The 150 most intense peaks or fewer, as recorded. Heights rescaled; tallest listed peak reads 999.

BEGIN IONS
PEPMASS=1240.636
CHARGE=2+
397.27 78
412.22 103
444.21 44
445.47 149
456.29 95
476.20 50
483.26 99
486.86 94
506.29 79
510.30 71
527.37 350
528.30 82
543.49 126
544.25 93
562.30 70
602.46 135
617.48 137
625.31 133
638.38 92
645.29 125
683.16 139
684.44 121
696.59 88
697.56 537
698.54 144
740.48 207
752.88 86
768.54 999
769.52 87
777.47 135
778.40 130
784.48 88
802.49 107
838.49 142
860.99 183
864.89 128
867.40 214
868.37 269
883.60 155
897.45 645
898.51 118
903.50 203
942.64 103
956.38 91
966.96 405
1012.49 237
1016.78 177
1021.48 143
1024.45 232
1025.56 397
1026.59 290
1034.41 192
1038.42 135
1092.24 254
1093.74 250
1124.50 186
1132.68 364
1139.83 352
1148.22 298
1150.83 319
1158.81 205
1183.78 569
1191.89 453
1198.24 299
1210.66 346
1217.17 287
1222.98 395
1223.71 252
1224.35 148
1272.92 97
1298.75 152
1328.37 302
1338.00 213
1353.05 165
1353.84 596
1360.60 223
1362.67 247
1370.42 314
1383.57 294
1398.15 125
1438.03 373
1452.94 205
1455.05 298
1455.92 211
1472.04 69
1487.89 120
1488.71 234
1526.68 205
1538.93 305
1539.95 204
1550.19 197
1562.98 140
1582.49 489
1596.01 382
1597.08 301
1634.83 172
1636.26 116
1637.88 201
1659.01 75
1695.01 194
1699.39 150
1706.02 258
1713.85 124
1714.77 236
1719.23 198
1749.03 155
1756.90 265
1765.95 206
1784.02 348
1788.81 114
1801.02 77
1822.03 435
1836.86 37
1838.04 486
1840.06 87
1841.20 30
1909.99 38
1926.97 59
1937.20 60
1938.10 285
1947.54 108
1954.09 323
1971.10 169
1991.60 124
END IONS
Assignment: VEESVVNQGWITLQEAGINLDR(+10.01)
Assignment confidence: high, 90%
Other candidates: none
Mods: a heavy SILAC label on R22
Chemical formula: C101[13C]6H172N26[15N]4O37
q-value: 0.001
Protein match: Bifunctional ligase/repressor BirA (birA, P06709)
Location: 214-235
Protein's organism: Escherichia coli
Explained peaks:
y7 768.54
y8 897.45
y6 697.56
y16 1838.04
y9 1025.56
y14 1596.01
y4 527.37
b16 1784.02
b18 1954.09
y13 1538.93
y14 iso1 1597.08
y9 iso1 1026.59
y15-H2O 1706.02
b11-H2O 1223.71
b7-NH3 740.48
b16-H2O 1765.95
y13 iso1 1539.95
b15-H2O 1695.01
y6 iso1 698.54
y8 iso1 898.51
b9 942.64
y7 iso1 769.52
y4 iso1 528.30
y4-NH3 510.30

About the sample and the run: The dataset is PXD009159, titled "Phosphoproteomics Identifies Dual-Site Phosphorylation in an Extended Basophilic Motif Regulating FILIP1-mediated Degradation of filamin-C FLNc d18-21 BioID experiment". Sample source (organism): Mus musculus. Sample details: strain: C2; material: myotubes; treatment: electrical pulse stimulation 4 h; time: differentiation day 4; extract: streptavidin pull-down of biotinylated proteins; mixed conditions: BirA* control, BirA*-FLNc d18-21 with biotin, BirA*-FLNc d18-21 without biotin. Digestion enzyme: trypsin. For these measurements the instrument was LTQ Orbitrap Elite. Expect fragment mass errors of up to 0.5 m/z.